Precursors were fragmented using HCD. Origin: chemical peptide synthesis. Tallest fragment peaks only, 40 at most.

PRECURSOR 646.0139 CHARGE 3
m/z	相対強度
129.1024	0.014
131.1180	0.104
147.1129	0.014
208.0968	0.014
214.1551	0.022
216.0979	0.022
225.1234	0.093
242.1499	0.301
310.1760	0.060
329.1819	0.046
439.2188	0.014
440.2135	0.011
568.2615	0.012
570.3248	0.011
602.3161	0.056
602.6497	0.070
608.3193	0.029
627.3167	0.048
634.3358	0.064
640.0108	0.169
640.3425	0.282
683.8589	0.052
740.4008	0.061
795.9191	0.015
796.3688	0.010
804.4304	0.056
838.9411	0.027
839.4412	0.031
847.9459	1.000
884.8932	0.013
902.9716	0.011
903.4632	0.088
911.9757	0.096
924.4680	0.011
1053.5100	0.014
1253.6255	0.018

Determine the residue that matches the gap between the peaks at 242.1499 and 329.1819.
The step is 87.0320; serine (S) has residue mass 87.0320 and matches it.

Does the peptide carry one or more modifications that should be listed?
No modification to report.

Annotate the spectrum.
147.1129 → y(1)
310.1760 → y(2)
439.2188 → y(3)
568.2615 → y(4)
796.3688 → y(6)
924.4680 → y(7)
1053.5100 → y(8)
1253.6255 → y(10)
627.3167 → y(10)++
683.8589 → y(11)++
740.4008 → y(12)++
804.4304 → y(13)++
847.9459 → y(14)++
911.9757 → y(15)++
608.3193 → y(15)+++
242.1499 → b(2)
329.1819 → b(3)
570.3248 → b(5)
129.1024 → y(1)-H2O
795.9191 → y(13)-NH3++
838.9411 → y(14)-H2O++
902.9716 → y(15)-H2O++
903.4632 → y(15)-NH3++
225.1234 → b(2)-NH3
440.2135 → b(4)-NH3
214.1551 → a(2)
640.0108 → parent-H2O+++
640.3425 → parent-NH3+++
216.0979 → int QS
839.4412 → y(14)-H2O++ iso1

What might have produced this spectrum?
{"LQSQLLSIEKEVEEYK": "99%"}